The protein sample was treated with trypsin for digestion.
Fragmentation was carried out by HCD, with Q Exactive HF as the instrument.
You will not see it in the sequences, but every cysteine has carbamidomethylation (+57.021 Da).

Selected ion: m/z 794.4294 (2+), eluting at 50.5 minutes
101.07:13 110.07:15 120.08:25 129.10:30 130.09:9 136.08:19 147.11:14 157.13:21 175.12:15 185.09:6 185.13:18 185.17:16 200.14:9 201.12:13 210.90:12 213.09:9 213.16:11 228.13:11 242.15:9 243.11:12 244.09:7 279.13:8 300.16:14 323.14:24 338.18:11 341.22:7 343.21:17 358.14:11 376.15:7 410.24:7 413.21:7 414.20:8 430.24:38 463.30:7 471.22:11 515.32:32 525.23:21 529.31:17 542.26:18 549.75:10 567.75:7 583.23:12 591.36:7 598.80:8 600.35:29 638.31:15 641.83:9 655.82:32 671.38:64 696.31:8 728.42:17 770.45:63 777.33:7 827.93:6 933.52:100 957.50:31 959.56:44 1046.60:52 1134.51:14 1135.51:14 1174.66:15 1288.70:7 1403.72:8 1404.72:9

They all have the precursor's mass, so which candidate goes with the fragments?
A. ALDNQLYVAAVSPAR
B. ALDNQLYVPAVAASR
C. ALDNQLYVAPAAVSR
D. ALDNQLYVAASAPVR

A, that is, ALDNQLYVAAVSPAR.

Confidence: 0.99
Explained peaks: 101.07 (immonium Q), 136.08 (immonium Y), 157.13 (a2), 175.12 (y1), 185.09 (SP internal), 185.13 (b2), 242.15 (QL internal), 243.11 (NQ internal), 300.16 (b3), 341.22 (VAAV internal), 343.21 (y3), 358.14 (DNQ internal), 413.21 (y4-NH3), 414.20 (b4), 430.24 (y4), 471.22 (LDNQ internal), 525.23 (b5-NH3), 529.31 (y5), 542.26 (b5), 600.35 (y6), 638.31 (b6-NH3), 671.38 (y7), 770.45 (y8), 933.52 (y9), 1046.60 (y10), 1174.66 (y11), 1288.70 (y12), 1403.72 (y13), 1404.72 (y13 isotope)